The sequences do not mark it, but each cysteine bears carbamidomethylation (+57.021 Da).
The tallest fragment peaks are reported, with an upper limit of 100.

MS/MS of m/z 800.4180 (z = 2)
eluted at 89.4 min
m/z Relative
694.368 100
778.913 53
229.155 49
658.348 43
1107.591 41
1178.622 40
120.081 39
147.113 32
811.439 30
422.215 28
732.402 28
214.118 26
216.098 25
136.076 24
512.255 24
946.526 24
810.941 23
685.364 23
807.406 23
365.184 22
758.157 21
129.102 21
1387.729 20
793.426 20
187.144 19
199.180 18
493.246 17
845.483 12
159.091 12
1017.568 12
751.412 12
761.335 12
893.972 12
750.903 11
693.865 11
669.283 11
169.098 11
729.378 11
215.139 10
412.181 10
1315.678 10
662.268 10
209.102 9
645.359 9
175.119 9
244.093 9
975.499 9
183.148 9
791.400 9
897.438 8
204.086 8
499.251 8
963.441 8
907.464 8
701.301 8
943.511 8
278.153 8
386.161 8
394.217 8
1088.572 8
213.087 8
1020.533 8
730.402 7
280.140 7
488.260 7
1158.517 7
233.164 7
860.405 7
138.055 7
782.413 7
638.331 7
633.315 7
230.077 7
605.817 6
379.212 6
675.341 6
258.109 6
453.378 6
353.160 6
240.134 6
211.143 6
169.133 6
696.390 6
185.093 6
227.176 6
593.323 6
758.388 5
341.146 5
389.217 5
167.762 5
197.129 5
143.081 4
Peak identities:
| m/z | ion |
|---|---|
| 147.113 | y1 +K |
| 278.153 | y2 +M |
| 365.184 | y3 +S |
| 512.255 | y4 +F |
| 793.426 | y7 +PAL |
| 907.464 | y8 +N |
| 1107.591 | y10 +SL |
| 1178.622 | y11 +A |
| 1315.678 | y12 +H |
| 658.348 | y12 2+ |
| 693.865 | y13 2+ +A |
| 729.378 | y14 2+ +A |
| 143.081 | b1 +[Carbamyl]-V |
| 214.118 | b2 +A |
| 422.215 | b4 +AH |
| 493.246 | b5 +A |
| 807.406 | b8 +SLN |
| 975.499 | b10 +PA |
| 488.260 | b10 2+ |
| 1088.572 | b11 +L |
| 129.102 | y1-H2O |
| 394.217 | a4 |
| 791.400 | prec-H2O 2+ |
| 280.140 | internal AAH |
| 120.081 | imm F |
Rank 1: [Carbamyl]-VAAHASLNPALFSMK [99%]
Modified residues: carbamylation on the N-terminus
Monoisotopic mass: 1598.8239 Da
Bond coverage: 12 of 14
Protein: Bromodomain adjacent to zinc finger domain protein 2A (BAZ2A, Q9UIF9)
Precursor neutral mass: 1598.821 Da
Residues whose order the peaks leave open: S6-L7, P9-A10

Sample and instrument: The sample analysed here came from Homo sapiens. Conditions of this sample: strain: U2OS; treatment: hydroxyurea; time: 2 h; extract: His10-SUMO-2 conjugate purification (denaturing). The protease here was trypsin. Peptides were fragmented with HCD.